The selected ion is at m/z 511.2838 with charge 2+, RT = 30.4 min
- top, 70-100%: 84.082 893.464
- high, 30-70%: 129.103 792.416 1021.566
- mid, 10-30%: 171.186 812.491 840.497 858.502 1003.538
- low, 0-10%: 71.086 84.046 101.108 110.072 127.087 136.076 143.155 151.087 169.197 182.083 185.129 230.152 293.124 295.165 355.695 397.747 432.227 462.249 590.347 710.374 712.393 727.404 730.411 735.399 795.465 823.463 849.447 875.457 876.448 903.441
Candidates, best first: {"KTGFRHLY": "99%"}
Modifications: none; Theoretical neutral mass: 1020.5505 Da; Precursor mass error: +2.5 ppm; Matched intensity: 71%; Bond coverage: 6 of 7; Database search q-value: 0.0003; Stretches of unproven order: F4-R5
Fragment assignments: imm K-17 (84.082), a1 (101.108), imm H (110.072), imm Y (136.076), y1 (182.083), b2 (230.152), y2 (295.165), b6-17^2 (355.695), y3 (432.227), TGFR internal (462.249), b5 (590.347), b6-17 (710.374), b6 (727.404), y5 (735.399), y6 (792.416), a7 (812.491), b7-17 (823.463), b7 (840.497), y7-18 (875.457), y7-17 (876.448), y7 (893.464), precursor (1021.566)

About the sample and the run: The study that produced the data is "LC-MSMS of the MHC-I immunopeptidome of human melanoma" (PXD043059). Source organism: Homo sapiens. Recorded for this sample: extract: MHC class I immunoprecipitated peptides. These are peptides measured without any protease digest. Source instrument: orbitrap.